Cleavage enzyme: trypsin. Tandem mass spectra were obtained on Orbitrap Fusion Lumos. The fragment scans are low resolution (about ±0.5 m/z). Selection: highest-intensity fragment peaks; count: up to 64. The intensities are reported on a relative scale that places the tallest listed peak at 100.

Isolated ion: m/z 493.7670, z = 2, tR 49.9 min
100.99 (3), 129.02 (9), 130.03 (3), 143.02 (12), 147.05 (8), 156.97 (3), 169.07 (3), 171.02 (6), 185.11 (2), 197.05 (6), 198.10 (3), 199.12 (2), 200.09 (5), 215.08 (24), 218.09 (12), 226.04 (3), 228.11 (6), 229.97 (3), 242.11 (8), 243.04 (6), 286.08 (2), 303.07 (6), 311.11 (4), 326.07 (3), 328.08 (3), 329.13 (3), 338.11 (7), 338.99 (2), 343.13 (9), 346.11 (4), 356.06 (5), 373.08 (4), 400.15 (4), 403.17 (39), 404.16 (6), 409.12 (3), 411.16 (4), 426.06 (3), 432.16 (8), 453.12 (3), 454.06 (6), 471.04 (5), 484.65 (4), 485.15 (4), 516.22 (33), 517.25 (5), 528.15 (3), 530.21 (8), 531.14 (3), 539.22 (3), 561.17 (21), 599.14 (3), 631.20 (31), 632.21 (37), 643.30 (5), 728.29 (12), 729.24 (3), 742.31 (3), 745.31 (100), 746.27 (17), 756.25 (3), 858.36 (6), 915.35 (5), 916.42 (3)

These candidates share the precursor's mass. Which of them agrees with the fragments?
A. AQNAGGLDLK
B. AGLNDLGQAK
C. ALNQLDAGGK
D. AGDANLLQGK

Candidate B: AGLNDLGQAK.

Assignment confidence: 99%
Ion assignments: 147.05 y1 | 218.09 y2 | 346.11 y3 | 403.17 y4 | 516.22 y5 | 631.20 y6 | 745.31 y7 | 858.36 y8 | 915.35 y9 | 129.02 b2 | 242.11 b3 | 356.06 b4 | 200.09 y2-18 | 728.29 y7-17 | 338.11 b4-18 | 453.12 b5-18 | 454.06 b5-17 | 100.99 a2 | 404.16 y4 13C | 517.25 y5 13C | 729.24 y7-17 13C | 746.27 y7 13C | 916.42 y9 13C